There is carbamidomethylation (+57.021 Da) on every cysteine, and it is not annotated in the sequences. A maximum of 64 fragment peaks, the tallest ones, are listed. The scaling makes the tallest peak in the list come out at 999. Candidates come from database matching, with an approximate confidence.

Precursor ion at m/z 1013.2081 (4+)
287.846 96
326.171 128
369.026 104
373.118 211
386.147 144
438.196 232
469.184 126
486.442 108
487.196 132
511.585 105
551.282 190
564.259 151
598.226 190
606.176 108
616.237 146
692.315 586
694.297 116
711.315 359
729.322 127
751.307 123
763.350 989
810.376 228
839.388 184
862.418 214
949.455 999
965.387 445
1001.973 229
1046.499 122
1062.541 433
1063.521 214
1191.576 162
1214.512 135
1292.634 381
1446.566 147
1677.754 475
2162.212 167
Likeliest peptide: FIDDMEDVLCPDPQIVCPDLPCQTELSVAQCTQR
Reliability: fairly high, 90%
Elemental formula: C169H269N45O60S5
Precursor error: +1.2 ppm
Observed mass: 4048.803 Da
Fragment matches: int PDL 326.171, int CPD 373.118, int PCQ 386.147, int PDPQ 438.196, int PCQT 487.196, int PDPQI 551.282, y4 564.259, int PCQTE 616.237, y5 692.315, int PDLPCQ 711.315, int PCQTEL 729.322, b6 751.307, y6 763.350, y14²⁺ 839.388, y7 862.418, y8 949.455, b8 965.387, y17²⁺ 1001.973, y9 1062.541, y10 1191.576, y11 1292.634, y14 1677.754

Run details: Organism of origin: Homo sapiens. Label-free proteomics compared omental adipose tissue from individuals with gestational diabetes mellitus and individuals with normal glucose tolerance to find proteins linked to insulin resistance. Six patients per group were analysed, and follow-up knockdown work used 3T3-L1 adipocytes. Sample details: material: omental adipose tissue; method: label-free, Q Exactive. Proteins were subjected to digestion with trypsin. Fragmentation method: HCD.